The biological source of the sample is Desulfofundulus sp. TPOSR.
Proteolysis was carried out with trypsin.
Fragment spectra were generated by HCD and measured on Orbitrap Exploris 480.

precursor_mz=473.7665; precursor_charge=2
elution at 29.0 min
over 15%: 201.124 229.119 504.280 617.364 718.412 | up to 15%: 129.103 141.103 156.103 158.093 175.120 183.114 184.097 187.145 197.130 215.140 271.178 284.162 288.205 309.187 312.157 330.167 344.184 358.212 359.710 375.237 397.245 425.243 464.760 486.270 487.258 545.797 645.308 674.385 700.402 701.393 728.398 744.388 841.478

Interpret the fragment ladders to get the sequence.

Charge 2+ and m/z 473.7665 put the neutral mass of the precursor at 945.518 Da.

The y ions, taken from the C-terminus, build up from water plus a proton (19.018):
y1 175.120: +156.102 = R
y2 288.205: +113.085 = L/I
y3 375.237: +87.032 = S
y4 504.280: +129.043 = E
y5 617.364: +113.084 = L/I
y6 718.412: +101.048 = T
Last y ion to MH+: 228.11 = a gap (could be D + L/I, or E + V, in either order)

b ions read from the N-terminal end; the starting point is a proton (1.007):
b2 229.119: +228.112 = a gap (could be D + L/I, or E + V, or M + P, in either order)
b3 330.167: +101.048 = T

From these steps alone: {228.112}TLESLR. Leu and Ile weigh the same, so both are written L.

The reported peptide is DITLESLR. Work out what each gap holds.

The gap of 228.112 is DI, calculated 228.111.
Total: 945.513 Da calculated, 945.518 Da from the precursor.

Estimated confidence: 99%
Fragment ions:
158.09 y1-NH3
175.12 y1
187.15 internal IT-CO
197.13 internal IT-H2O
201.12 a2
215.14 internal IT
229.12 b2
271.18 y2-NH3
288.21 y2
309.19 y5++
312.16 b3-H2O
330.17 b3
344.18 internal TLE
358.21 y3-NH3
359.71 y6++
375.24 y3
425.24 b4-H2O
464.76 prec-H2O++
486.27 y4-H2O
487.26 y4-NH3
504.28 y4
617.36 y5
700.40 y6-H2O
718.41 y6